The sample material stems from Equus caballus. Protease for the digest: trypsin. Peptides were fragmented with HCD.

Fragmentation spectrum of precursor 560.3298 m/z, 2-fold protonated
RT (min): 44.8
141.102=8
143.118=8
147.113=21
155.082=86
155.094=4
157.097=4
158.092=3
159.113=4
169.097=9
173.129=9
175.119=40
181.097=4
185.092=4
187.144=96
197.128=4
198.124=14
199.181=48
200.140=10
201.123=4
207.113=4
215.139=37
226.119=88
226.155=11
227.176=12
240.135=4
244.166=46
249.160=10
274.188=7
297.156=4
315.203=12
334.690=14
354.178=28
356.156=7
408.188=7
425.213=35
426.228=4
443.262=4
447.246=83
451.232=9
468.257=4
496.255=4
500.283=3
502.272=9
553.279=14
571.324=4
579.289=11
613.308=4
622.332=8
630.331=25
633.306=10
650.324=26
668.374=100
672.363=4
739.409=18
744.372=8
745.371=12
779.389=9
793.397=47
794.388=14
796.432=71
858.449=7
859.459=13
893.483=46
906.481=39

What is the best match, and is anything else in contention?
LLPGAPQQAPK (prob. 99%)

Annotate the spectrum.
- y6, 668.374
- int(PGA), 226.119
- y9(2+), 447.246
- y8, 796.432
- a2, 199.181
- y2, 244.166
- y9, 893.483
- int(APQQ), 425.213
- int(PQQ), 354.178
- y1, 147.113
- y7, 739.409
- y6(2+), 334.690
- b2, 227.176
- y3, 315.203
- int(PGAPQQ), 579.289
- y2-H2O, 226.155
- int(PGAPQ), 451.232
- int(APQ), 297.156
- y5, 571.324
- y4, 443.262

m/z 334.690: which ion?
Peak at m/z 334.690, assigned y6(2+): the last 6 residues (PQQAPK), charge 2+.

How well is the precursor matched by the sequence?
Theoretical m/z 560.3297; mass error +0.2 ppm.